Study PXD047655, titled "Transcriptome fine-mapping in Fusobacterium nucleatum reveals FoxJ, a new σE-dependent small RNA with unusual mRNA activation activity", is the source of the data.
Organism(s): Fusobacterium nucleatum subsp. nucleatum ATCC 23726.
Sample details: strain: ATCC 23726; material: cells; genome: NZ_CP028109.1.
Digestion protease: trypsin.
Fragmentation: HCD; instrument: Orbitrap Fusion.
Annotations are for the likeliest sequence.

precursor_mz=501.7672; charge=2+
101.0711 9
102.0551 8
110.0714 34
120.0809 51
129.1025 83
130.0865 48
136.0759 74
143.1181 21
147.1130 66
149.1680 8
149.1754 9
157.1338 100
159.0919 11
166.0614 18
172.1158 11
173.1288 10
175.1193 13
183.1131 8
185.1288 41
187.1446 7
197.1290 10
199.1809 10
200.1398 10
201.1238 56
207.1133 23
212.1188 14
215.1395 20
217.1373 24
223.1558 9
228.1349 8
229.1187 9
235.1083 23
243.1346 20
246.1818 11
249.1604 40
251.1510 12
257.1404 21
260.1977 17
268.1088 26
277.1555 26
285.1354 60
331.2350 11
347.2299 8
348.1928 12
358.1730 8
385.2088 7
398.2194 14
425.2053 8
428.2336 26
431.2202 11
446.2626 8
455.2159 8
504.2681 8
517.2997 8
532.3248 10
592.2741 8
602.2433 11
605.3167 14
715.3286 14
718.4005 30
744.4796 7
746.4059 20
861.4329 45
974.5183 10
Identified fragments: y1 at 147.1130, y2 at 246.1818, y3 at 347.2299, y5 at 605.3167, y6 at 718.4005, y7++ at 428.2336, b2 at 285.1354, b3 at 398.2194, y1-H2O at 129.1025, y1-NH3 at 130.0865, a2 at 257.1404, Imm-E at 102.0551, Imm-H at 110.0714, Imm-F at 120.0809
Sequence: FHLEETVK
Conf.: 0.99
Competing matches: none in contention
Theoretical neutral mass: 1001.5182 Da | Precursor mass error: +1.6 ppm | Intensity explained: 34% | Cleavages seen: 6 of 7 | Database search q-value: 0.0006 | Taxon: Fusobacterium nucleatum | Precursor neutral mass: 1001.520 Da | Cleavage: one end was not made by the enzyme | Order taken from the database: none